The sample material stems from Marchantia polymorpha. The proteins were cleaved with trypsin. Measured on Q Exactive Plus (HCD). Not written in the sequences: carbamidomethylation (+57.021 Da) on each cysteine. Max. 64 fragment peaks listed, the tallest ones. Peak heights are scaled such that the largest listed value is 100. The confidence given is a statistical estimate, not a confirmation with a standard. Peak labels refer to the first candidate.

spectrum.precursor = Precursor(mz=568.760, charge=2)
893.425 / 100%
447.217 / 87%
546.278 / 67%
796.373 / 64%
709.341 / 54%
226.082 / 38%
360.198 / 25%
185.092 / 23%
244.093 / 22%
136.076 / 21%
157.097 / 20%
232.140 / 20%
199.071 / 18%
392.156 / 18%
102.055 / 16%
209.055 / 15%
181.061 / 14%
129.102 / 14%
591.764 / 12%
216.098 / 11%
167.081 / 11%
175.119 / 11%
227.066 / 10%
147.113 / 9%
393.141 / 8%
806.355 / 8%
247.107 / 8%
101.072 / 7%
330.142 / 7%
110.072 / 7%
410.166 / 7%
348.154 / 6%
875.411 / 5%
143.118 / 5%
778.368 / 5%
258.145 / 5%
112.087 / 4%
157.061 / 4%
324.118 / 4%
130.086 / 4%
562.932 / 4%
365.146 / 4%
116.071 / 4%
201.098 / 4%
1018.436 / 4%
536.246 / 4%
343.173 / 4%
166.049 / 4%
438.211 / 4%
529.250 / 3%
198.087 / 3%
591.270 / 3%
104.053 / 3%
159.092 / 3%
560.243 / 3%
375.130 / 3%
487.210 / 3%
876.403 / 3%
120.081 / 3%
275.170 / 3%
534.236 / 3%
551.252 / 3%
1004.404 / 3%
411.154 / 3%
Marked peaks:
101.072  imm. Q
102.055  a1
112.087  imm. R-NH3
136.076  imm. Y
157.097  int(PS-CO)
159.092  imm. W
167.081  int(PS-H2O)
175.119  y1
185.092  int(PS)
216.098  a2
226.082  b2-H2O
227.066  b2-NH3
232.140  y2
244.093  b2
324.118  b3-NH3
330.142  int(PSY-H2O)
343.173  y3-NH3
348.154  int(PSY)
360.198  y3
410.166  b4-H2O
411.154  b4-NH3
438.211  y7-H2O++
447.217  y7++
529.250  y4-NH3
534.236  int(PSYW)
546.278  y4
560.243  precursor-NH3++
709.341  y5
778.368  y6-H2O
796.373  y6
875.411  y7-H2O
876.403  y7-NH3
893.425  y7
Hits:
1) ENPSYWQGR (confident)
PTMs: none; Calculated mass: 1135.5047 Da; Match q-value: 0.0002; Residues whose order the peaks leave open: E1-N2